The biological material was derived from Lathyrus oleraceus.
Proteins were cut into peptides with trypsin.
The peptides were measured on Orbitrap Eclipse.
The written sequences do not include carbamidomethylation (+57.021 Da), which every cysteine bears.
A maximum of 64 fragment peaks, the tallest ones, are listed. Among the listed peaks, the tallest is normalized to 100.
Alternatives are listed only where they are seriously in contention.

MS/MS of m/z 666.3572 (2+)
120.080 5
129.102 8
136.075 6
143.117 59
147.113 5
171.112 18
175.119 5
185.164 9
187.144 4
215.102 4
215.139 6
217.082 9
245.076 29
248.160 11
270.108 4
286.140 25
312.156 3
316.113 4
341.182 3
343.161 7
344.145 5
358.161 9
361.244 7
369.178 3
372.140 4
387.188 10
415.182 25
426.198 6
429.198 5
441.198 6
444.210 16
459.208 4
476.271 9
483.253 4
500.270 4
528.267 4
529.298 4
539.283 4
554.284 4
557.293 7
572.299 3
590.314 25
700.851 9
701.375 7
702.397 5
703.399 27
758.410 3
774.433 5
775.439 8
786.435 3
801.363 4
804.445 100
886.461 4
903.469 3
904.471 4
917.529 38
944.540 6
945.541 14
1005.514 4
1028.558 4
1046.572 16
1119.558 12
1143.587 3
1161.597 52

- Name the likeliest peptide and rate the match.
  {"AVDEITLNDITK": "99%"}

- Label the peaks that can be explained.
  129.102 y_1-H2O
143.117 a_2
147.113 y_1
171.112 b_2
187.144 int IT-CO
215.102 int VD
215.139 int IT
217.082 int DE-CO
245.076 int DE
248.160 y_2
286.140 b_3
343.161 int LND
344.145 int VDE
358.161 int DEI
361.244 y_3
387.188 a_4
415.182 b_4
444.210 int TLND
459.208 int DEIT
476.271 y_4
500.270 a_5
528.267 b_5
572.299 y_5-H2O
590.314 y_5
703.399 y_6
786.435 y_7-H2O
804.445 y_7
917.529 y_8
1028.558 y_9-H2O
1046.572 y_9
1143.587 y_10-H2O
1161.597 y_10

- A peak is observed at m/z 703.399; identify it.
  m/z 703.399 = y_6; the last 6 residues (LNDITK), charge 1+.

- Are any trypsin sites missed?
  No, none.